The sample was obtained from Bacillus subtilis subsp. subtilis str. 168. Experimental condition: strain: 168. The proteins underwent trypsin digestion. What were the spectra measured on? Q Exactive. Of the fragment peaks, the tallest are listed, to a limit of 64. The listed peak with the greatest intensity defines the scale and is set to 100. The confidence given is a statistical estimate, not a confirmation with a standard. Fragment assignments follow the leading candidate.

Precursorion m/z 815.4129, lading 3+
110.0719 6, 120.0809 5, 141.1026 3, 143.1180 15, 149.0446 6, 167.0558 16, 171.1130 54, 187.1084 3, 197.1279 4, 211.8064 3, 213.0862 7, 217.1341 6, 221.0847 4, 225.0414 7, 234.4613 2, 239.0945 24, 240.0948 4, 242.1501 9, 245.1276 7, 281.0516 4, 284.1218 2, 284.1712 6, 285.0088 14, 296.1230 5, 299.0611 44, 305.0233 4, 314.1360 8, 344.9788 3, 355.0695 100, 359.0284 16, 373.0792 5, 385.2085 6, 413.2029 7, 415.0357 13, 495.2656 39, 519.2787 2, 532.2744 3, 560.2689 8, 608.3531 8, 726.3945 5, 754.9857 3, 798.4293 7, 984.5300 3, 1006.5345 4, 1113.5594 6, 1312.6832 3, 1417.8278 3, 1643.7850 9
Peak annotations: 110.07 (imm. H), 120.08 (imm. F), 143.12 (a2), 171.11 (b2), 242.15 (b3), 284.12 (internal-APD), 284.17 (y2), 296.12 (internal-PDT-H2O), 314.14 (internal-PDT), 413.20 (internal-PDTV), 495.27 (y4), 560.27 (internal-PDTVF), 608.35 (y5), 798.43 (y6), 984.53 (y8), 1113.56 (y9), 1312.68 (y11), 1643.79 (y14)
Interpretation: VAAPDTVFPFSQAESVW[Trp->Kynurenin]LPNHK, weak, 40%
Precursor neutral mass: 2443.217 Da